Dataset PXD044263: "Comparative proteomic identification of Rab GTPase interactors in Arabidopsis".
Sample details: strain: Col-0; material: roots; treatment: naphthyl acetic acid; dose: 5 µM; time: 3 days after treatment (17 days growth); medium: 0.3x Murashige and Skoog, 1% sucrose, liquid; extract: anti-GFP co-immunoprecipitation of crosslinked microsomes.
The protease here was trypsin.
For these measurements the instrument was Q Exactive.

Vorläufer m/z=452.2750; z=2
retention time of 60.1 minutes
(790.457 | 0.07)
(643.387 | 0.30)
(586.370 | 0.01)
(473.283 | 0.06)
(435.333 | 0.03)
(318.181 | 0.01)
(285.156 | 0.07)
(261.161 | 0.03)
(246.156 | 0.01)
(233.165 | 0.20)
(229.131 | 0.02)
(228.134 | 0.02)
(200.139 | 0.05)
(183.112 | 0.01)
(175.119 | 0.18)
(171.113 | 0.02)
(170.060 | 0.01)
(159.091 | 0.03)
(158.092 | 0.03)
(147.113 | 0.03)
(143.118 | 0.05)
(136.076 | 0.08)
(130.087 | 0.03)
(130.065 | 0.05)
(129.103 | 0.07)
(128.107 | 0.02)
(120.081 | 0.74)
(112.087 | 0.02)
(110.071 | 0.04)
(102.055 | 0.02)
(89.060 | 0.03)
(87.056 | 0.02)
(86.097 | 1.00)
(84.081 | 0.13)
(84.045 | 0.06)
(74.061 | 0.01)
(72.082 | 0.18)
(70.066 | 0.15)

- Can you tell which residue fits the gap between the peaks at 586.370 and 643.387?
  The spacing of 57.017 matches glycine (G), whose residue mass is 57.021.

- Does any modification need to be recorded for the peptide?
  Modifications to report: none.

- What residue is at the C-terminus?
  Arginine (R)

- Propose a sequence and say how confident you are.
  LFGINLAR (99%)

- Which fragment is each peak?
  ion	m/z
L/I immonium	86.097
N immonium	87.056
R-NH3 immonium	112.087
F immonium	120.081
internal GI-CO	143.118
y1-NH3	158.092
internal GI	171.113
y1	175.119
internal IN-CO	200.139
internal IN	228.134
y2-NH3	229.131
a2	233.165
y2	246.156
b2	261.161
internal GIN	285.156
b3	318.181
y4	473.283
y5	586.370
y6	643.387
y7	790.457